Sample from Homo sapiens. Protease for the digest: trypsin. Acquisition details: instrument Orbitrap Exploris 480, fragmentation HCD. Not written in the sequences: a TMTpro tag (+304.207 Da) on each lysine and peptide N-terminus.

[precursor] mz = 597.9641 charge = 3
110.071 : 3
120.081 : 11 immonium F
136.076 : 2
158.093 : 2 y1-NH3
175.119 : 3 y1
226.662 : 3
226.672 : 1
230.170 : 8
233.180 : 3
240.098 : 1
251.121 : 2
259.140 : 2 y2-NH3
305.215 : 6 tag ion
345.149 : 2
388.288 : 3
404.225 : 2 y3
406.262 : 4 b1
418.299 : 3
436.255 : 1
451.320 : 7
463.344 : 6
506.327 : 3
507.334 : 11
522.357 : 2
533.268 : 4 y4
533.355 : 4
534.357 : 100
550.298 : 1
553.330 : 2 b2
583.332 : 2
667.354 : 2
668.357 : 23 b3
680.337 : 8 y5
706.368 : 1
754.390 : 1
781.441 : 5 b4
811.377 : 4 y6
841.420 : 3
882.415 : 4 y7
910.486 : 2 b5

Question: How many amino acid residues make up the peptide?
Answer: 12 residues in total.

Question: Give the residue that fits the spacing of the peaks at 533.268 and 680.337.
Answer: Peak-to-peak difference 147.069; matches phenylalanine (F), residue mass 147.068.

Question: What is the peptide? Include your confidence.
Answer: TFDLEAMFEQTR (secure)

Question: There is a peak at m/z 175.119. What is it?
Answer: Peak at m/z 175.119, assigned y1: the last residue (R), charge 1+.

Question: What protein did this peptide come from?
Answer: WD repeat-containing protein 70 (WDR70, Q9NW82), residues 36 to 47.

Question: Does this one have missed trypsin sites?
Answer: Zero.

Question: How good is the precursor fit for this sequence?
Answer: From the calculated m/z, 597.9684, an error of -7.2 ppm follows.